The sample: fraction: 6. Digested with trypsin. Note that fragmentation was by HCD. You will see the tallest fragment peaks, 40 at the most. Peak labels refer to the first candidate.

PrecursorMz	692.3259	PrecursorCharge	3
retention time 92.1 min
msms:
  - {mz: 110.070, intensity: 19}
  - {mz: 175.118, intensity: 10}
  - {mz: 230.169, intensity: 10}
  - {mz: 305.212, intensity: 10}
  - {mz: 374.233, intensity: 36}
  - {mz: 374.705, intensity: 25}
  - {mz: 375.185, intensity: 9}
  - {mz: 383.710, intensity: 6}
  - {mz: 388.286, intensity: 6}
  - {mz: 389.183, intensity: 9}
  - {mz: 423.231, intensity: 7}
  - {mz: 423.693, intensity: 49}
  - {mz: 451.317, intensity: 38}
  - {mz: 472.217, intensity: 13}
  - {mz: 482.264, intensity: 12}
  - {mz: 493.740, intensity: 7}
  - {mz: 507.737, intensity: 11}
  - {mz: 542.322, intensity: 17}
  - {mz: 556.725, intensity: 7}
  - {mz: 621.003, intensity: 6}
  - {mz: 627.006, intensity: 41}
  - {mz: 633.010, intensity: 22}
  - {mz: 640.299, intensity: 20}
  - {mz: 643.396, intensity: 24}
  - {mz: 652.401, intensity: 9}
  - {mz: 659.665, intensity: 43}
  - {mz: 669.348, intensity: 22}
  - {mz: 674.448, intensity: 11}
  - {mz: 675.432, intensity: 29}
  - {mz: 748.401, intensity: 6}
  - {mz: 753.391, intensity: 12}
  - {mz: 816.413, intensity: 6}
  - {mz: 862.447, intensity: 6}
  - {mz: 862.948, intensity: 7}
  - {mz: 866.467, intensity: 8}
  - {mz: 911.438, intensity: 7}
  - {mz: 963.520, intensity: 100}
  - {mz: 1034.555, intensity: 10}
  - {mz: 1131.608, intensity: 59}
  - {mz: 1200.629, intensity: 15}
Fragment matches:
175.118,y1
866.467,y7
963.520,y8
482.264,y8^2+
1034.555,y9
1131.608,y10
640.299,b3
389.183,b4^2+
556.725,b7^2+
1200.629,y11-98
669.348,y12-98^2+
753.391,y14-98^2+
542.322,b3-98
423.693,b5-98^2+
507.737,b7-98^2+
659.665,prec-98^3+
110.070,immonium H
305.212,intact tag
Call: (tmtpro)-S(ph)PAHS(ph)PAPSYLQSLR (near certain, 99%)
PTMs: a TMTpro tag on the N-terminus, phosphorylation on S1 and phosphorylation on S5; Elemental formula: C79[13C]7H138N22[15N]2O31P2; Theoretical neutral mass: 2073.9611 Da; Cleavages seen: 7 of 14